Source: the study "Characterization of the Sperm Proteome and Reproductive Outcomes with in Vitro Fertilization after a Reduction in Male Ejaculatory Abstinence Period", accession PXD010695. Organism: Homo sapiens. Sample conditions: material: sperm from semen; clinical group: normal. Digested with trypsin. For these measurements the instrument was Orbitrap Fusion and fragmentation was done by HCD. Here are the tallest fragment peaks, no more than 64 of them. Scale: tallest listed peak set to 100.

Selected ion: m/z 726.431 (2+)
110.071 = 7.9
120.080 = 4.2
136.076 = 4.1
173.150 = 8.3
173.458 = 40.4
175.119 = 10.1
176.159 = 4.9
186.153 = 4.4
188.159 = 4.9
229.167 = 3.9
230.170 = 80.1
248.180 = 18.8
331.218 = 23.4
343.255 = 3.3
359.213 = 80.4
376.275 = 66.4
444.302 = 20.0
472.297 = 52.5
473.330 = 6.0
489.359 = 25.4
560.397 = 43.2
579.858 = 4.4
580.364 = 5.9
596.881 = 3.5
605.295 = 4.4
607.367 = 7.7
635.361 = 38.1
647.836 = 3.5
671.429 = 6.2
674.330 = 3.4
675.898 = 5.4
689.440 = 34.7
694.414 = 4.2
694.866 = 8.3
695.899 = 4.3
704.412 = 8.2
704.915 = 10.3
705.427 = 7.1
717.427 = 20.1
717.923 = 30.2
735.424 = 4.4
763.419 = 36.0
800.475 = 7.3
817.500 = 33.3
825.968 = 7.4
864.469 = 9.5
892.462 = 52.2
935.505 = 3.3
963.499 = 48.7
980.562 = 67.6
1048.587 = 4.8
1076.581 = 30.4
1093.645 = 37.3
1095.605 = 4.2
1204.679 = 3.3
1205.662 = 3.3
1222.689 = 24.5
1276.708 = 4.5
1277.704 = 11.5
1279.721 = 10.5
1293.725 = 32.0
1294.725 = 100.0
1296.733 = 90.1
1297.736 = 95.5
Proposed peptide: (tmt)-EIYQEALK(tmt) 0.99
PTMs: a TMT 6/10/11-plex tag on the N-terminus and a TMT 6/10/11-plex tag on K8
Formula: C61[13C]8H112N12[15N]2O19
Monoisotopic mass: 1450.8437 Da
Bond coverage: 7 of 7
Source protein: Tetratricopeptide repeat protein 19, mitochondrial (TTC19, Q6DKK2)
Residues whose order the peaks leave open: none
What each peak is:
359.213: b(1)
230.170: intact tag
980.562: y(6)
376.275: y(1)
472.297: b(2)
892.462: b(5)
963.499: b(6)
560.397: y(3)
635.361: b(3)
1093.645: y(7)
763.419: b(4)
689.440: y(4)
817.500: y(5)
1076.581: b(7)
717.923: precursor-NH3^2
489.359: y(2)
331.218: a(1)
717.427: precursor-H2O^2
444.302: a(2)
864.469: a(5)
607.367: a(3)
800.475: y(5)-NH3
671.429: y(4)-H2O
1048.587: a(7)
735.424: a(4)
136.076: immonium Y
935.505: a(6)